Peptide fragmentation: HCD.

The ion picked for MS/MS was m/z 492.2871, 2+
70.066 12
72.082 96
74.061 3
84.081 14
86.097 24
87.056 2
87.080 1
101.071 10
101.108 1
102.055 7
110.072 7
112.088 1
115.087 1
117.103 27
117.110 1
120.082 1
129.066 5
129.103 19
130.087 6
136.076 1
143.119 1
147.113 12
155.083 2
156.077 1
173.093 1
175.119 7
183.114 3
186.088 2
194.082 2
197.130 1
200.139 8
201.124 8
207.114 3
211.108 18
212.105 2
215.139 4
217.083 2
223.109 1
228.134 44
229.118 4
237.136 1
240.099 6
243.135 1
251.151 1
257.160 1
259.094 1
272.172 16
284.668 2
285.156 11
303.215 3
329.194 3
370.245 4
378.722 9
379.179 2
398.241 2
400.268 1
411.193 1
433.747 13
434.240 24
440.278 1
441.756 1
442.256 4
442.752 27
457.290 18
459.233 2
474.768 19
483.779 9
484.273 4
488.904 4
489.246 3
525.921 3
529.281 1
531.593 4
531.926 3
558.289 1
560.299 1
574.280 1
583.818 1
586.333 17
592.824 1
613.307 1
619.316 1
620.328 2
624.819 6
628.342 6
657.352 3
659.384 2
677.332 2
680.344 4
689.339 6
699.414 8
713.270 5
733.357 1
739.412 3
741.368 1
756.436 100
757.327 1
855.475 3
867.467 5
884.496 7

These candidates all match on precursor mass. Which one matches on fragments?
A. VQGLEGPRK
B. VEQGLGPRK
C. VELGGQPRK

A - VQGLEGPRK.

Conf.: 99%
Fragment annotation:
mz,ion
756.436,y7
72.082,imm(V)
228.134,b2
442.752,y8++
434.240,y8-NH3++
86.097,imm(L/I)
129.103,y1-H2O
211.108,b2-NH3
457.290,y4
586.333,y5
84.081,imm(K-NH3)
433.747,y8-H2O++
147.113,y1
70.066,imm(P)
285.156,b3
101.071,imm(Q)
378.722,y7++
699.414,y6
200.139,a2
102.055,imm(E)
884.496,y8
130.087,y1-NH3
867.467,y8-NH3
215.139,internal-LE-CO
370.245,a4
739.412,y7-NH3
303.215,y2
398.241,b4
186.088,internal-QG
155.083,internal-GP
400.268,y3
243.135,internal-LE
112.088,imm(R-NH3)
257.160,a3
101.108,imm(K)